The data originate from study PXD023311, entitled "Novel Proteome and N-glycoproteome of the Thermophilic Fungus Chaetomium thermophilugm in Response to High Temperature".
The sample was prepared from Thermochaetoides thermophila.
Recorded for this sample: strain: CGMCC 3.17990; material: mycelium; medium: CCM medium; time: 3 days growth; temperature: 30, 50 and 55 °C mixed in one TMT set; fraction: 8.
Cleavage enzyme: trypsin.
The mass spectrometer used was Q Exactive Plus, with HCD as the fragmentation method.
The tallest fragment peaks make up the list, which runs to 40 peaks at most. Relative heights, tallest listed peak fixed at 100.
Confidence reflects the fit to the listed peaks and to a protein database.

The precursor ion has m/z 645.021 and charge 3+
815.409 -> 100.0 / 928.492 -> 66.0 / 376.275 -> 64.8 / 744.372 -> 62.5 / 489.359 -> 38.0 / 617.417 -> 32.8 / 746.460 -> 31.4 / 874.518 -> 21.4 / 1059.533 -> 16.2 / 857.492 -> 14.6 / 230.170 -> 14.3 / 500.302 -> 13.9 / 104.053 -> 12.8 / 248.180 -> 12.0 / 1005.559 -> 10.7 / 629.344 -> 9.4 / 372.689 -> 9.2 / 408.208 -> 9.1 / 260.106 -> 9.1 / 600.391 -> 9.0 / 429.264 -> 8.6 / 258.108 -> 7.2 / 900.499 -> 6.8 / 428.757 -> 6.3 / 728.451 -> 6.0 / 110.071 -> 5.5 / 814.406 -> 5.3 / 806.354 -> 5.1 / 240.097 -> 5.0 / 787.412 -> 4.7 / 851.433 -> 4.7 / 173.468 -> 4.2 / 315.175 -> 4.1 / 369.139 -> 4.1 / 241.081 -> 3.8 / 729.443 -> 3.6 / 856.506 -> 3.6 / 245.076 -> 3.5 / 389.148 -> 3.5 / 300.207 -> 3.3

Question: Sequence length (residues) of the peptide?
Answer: 14 residues in total.

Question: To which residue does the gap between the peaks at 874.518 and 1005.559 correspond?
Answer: A residue mass of 131.040, that of methionine (M), matches the observed gap of 131.041.

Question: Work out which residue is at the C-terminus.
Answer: K = lysine.

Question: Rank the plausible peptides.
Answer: [TMT6plex]-AGAAEDALMQEQIK[TMT6plex] - high, 99%

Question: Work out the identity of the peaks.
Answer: 104.053 = M immonium; 230.170 = whole tag; 240.097 = int(QE-H2O); 245.076 = int(ED); 258.108 = int(QE); 260.106 = int(MQ); 376.275 = y1; 389.148 = int(MQE); 428.757 = y5-H2O^2+; 429.264 = b3; 489.359 = y2; 500.302 = b4; 600.391 = y3-NH3; 617.417 = y3; 629.344 = b5; 728.451 = y4-H2O; 744.372 = b6; 746.460 = y4; 787.412 = a7; 815.409 = b7; 856.506 = y5-H2O; 857.492 = y5-NH3; 874.518 = y5; 900.499 = a8; 928.492 = b8; 1005.559 = y6; 1059.533 = b9

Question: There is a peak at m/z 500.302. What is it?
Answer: The peak at m/z 500.302 belongs to b4, i.e. the first 4 residues (AGAA), charge 1+.

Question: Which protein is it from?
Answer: Isocitrate lyase (CTHT_0010800, G0S0P9, Chaetomium thermophilum), residues 29 to 42.